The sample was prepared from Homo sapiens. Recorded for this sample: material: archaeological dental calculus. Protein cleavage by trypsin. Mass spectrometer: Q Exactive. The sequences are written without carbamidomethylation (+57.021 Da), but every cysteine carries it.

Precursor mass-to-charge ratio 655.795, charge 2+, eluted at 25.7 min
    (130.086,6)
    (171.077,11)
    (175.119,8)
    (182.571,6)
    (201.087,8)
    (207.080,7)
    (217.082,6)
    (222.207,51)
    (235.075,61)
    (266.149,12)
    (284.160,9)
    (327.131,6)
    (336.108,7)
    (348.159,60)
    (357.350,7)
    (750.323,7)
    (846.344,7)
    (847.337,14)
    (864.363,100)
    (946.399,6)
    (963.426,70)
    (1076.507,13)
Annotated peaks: 750.323 y6, 864.363 y7 +N, 963.426 y8 +V, 1076.507 y9 +L, 235.075 b2 +M[+15.9949]S, 348.159 b3 +L, 201.087 y2-H2O, 846.344 y7-H2O, 847.337 y7-NH3, 946.399 y8-NH3, 171.077 b2-CH4SO, 284.160 b3-CH4SO, 207.080 a2
Rank 1: M[+15.9949]SLVNSRCQEA, 0.90
Mods: oxidation on M1
Theoretical neutral mass: 1309.5755 Da
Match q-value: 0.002